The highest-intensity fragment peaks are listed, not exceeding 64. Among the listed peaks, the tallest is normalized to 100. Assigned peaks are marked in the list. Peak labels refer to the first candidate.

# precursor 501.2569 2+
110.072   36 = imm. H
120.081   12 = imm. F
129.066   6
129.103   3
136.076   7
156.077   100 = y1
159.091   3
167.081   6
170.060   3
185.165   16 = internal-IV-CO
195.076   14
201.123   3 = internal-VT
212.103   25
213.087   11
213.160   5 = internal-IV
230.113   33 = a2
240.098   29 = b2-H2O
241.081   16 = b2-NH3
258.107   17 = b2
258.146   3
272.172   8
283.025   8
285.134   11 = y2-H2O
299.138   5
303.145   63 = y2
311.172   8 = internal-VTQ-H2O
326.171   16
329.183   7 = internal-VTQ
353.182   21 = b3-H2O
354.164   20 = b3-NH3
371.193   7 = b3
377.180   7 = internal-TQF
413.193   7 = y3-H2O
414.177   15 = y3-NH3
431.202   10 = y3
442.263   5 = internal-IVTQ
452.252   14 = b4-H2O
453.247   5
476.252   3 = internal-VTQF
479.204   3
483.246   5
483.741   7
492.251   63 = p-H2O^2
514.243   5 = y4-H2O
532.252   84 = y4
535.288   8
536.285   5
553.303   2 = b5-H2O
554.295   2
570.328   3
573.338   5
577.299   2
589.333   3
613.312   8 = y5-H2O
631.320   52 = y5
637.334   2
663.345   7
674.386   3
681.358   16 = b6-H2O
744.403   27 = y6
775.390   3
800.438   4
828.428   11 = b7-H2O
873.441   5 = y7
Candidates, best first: {"QEIVTQFH": "very strong, 99%"}
Modified residues: none
Matched intensity: 80%
Measured neutral mass: 1000.499 Da
Order not fixed by the main ion series: none

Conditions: The biological source of the sample is Homo sapiens. For these spectra the fragmentation method was HCD.